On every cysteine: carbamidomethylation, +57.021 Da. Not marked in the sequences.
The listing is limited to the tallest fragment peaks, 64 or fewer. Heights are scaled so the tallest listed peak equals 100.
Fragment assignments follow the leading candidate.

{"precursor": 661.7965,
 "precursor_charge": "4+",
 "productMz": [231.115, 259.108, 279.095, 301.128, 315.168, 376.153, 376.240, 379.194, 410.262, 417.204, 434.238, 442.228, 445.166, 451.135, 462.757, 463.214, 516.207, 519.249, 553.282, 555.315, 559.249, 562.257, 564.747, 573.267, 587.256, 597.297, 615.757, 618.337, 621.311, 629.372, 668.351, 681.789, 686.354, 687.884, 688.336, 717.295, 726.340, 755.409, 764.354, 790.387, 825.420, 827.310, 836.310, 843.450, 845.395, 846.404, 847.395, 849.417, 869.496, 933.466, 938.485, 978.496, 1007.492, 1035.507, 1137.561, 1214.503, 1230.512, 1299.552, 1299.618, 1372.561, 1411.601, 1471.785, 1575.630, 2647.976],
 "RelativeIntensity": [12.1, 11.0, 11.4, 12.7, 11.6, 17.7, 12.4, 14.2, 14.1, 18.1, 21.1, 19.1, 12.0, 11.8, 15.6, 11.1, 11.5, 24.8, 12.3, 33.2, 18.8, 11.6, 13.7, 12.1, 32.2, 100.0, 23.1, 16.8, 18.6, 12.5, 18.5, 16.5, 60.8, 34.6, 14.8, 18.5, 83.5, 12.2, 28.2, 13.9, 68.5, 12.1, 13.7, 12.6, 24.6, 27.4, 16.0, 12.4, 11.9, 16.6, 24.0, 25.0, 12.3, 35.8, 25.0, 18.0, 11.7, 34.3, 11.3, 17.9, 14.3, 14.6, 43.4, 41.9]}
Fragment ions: 434.24 = y4+, 597.30 = y5+, 726.34 = y6+, 825.42 = y7+, 938.49 = y8+, 301.13 = b2+, 587.26 = b10++, 1230.51 = b11+, 615.76 = b11++, 1575.63 = b14+, 417.20 = y4-NH3+, 1372.56 = b12-H2O+
Interpretation: YHFLHSSDGEGCANMLVEYSTAR, probability 90%
Modified residues: only the fixed ones
Chemical formula: C113H166N32O38S2
Calculated monoisotopic mass: 2643.1482 Da
Precursor mass error: +3.3 ppm
Explained intensity: 32%
Cleavages seen: 9 of 22
Source protein: Golgi to ER traffic protein 4 homolog (Get4, Q9D1H7)
Protein positions: 164-186
Taxon: Mus musculus
Measured neutral mass: 2643.157 Da

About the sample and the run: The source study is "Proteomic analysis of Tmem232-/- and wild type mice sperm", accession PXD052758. The sample is from Mus musculus. Experimental condition: material: sperm from caudal epididymis; time: 8 weeks old; multiplexed genotypes: Tmem232 knockout and wild type. enzyme=trypsin. Measurements were performed with timsTOF Pro as the instrument. Processing: isotope clusters collapsed and converted to charge 1; other peaks left as measured.